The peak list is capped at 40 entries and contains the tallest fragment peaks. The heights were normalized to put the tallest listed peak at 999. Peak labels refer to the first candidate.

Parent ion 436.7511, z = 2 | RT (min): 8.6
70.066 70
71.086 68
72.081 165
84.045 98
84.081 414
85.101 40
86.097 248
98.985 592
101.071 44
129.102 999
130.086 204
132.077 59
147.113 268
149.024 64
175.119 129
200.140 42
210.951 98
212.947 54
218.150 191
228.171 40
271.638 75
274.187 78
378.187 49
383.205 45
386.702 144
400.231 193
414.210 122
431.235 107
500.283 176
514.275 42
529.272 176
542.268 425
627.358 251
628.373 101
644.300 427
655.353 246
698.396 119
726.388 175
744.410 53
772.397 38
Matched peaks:
y1 +K	147.113
y2 +A	218.150
b2 +KA	200.140
b6	655.353
b7 +A	726.388
y1-H2O	129.102
y1-NH3	130.086
a6	627.358
a7	698.396
immonium K-NH3	84.081
Suggested sequence: KAH(+15.99)SKSAK [0.55]; alternatively RQEQIAK [0.10]
Different peptides fit this precursor.
Observed mass: 871.488 Da

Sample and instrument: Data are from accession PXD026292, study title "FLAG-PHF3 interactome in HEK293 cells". The origin of the sample is Homo sapiens. Experimental condition: strain: HEK293T; material: cells (anti-FLAG immunoprecipitate); treatment: empty vector control; time: 48 h after transfection; extract: glycine eluate, trypsin digest. The protein sample was treated with trypsin for digestion. The fragmentation method was HCD, and the measurements were made on Q Exactive.